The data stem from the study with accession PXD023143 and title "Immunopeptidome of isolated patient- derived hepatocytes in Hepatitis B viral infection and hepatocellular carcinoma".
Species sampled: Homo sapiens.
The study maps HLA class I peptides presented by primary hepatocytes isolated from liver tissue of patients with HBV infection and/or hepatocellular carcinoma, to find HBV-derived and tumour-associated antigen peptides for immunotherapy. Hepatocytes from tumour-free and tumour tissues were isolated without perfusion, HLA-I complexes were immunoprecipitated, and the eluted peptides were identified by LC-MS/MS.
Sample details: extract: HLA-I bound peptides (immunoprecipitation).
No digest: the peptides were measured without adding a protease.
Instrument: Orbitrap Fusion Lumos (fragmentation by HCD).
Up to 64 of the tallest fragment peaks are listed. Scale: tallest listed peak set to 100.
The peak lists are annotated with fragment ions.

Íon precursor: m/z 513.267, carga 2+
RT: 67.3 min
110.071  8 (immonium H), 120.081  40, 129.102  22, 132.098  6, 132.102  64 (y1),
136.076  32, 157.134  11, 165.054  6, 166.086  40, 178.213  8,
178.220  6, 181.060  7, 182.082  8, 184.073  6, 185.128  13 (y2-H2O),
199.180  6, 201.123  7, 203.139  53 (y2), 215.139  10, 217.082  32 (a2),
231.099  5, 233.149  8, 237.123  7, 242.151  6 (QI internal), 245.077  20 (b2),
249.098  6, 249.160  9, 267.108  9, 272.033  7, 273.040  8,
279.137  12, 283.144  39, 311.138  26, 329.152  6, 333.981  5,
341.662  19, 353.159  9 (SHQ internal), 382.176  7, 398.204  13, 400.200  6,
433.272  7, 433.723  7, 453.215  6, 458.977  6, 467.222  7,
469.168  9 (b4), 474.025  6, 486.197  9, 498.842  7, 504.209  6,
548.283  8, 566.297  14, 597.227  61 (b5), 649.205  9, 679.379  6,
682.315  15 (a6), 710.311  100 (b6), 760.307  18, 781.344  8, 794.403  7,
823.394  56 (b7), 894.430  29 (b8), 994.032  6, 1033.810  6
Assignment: DESHQILAL
Confidence: 99%
Also possible: n/a
Intensity explained: 46%; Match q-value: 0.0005; From protein: Pericentrin (PCNT, O95613); Residues: 2401-2409; Precursor neutral mass: 1024.519 Da